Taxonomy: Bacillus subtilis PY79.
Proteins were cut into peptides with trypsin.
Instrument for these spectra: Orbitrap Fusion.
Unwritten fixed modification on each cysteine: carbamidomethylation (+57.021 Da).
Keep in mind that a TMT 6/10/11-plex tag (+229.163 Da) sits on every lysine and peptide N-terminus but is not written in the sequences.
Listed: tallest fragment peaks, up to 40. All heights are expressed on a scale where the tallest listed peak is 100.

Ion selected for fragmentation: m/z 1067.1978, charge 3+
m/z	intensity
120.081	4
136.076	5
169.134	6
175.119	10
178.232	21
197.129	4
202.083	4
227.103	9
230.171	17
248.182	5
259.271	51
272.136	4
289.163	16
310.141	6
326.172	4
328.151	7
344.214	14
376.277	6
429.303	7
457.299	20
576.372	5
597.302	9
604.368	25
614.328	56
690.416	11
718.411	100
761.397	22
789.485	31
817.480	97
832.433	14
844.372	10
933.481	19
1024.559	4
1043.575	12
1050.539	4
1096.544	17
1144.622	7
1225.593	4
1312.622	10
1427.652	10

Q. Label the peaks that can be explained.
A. 175.119 y(1), 289.163 y(2), 614.328 y(5), 761.397 y(6), 832.433 y(7), 933.481 y(8), 1096.544 y(9), 1225.593 y(10), 1312.622 y(11), 344.214 b(1), 457.299 b(2), 604.368 b(3), 718.411 b(4), 817.480 b(5), 1043.575 b(7), 1144.622 b(8), 272.136 y(2)-NH3, 597.302 y(5)-NH3, 429.303 a(2), 576.372 a(3), 690.416 a(4), 789.485 a(5), 169.134 internal VP-CO, 197.129 internal VP, 202.083 internal SN, 227.103 internal PE, 310.141 internal PET-H2O, 326.172 internal VPE, 328.151 internal PET, 120.081 F immonium, 136.076 Y immonium, 230.171 whole tag

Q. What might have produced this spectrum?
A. NLFNVPETSSNLDINSEYTAFPVENR - very strong, 99%

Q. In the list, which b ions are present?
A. b1, b2, b3, b4, b5, b7 and b8.

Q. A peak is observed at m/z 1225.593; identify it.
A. At m/z 1225.593 the ion is y(10), which denotes the last 10 residues (EYTAFPVENR), charge 1+.